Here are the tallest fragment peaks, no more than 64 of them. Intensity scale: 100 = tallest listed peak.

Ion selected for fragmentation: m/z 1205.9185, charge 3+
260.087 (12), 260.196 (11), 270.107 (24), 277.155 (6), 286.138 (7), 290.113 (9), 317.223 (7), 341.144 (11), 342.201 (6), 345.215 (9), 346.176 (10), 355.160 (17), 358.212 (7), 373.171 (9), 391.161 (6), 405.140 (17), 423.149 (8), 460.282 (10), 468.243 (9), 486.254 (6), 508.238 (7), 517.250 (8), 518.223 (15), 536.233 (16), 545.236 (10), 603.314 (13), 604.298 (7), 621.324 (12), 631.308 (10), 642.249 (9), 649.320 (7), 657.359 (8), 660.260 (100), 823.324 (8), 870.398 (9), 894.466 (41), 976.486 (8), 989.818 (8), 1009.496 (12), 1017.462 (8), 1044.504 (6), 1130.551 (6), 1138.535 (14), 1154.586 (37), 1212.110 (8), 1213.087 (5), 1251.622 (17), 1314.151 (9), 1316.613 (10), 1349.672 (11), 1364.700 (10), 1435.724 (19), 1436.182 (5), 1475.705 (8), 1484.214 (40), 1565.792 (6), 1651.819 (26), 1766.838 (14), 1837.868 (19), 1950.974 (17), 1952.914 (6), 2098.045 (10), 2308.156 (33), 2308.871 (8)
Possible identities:
1. LLDGSYPGDAGFDPLFLADSQ(deam)ALLEDYRDAEIK (98%)
Formula: C163H243N37O56; Mass error: +0.9 ppm; Backbone bonds with an ion: 20 of 32; Source protein: Protein fucoxanthin chlorophyll a/c protein (Lhcr10, B7GCV9); Precursor neutral mass: 3614.734 Da
Peak labels: 894.466 = y7+, 1484.214 = y27++, 1154.586 = y20++, 2308.156 = y20+, 1651.819 = y14+, 270.107 = internal-PGD, 1837.868 = y16+, 1435.724 = y12+, 1950.974 = y17+, 1251.622 = y10+, 1138.535 = y9+, 1766.838 = y15+, 621.324 = a6+, 1009.496 = y8+, 260.087 = internal-DGS, 1349.672 = y24++, 260.196 = y2+, 341.144 = internal-PGDA, 631.308 = b6-H2O+, 2098.045 = y18+, 1364.700 = y11+, 460.282 = y4+, 545.236 = internal-PGDAGF, 373.171 = internal-LDGS, 1314.151 = y23++, 468.243 = b5-H2O+, 657.359 = internal-PLFLAD, 423.149 = internal-DGSY, 1475.705 = y27-NH3++, 1212.110 = y21++, 358.212 = internal-PLF, 286.138 = internal-LDG, 649.320 = b6+, 486.254 = b5+, 342.201 = b3+, 391.161 = internal-DAGF

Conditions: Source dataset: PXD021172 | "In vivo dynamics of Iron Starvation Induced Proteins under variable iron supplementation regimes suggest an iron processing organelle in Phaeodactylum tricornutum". The sample comes from Phaeodactylum tricornutum. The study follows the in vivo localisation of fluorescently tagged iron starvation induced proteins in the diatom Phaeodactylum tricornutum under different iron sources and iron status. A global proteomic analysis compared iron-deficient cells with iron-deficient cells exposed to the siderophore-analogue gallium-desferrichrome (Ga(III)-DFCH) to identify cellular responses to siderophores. Experimental condition: material: cells. Protein digestion was performed with trypsin. Acquired on Q Exactive Plus.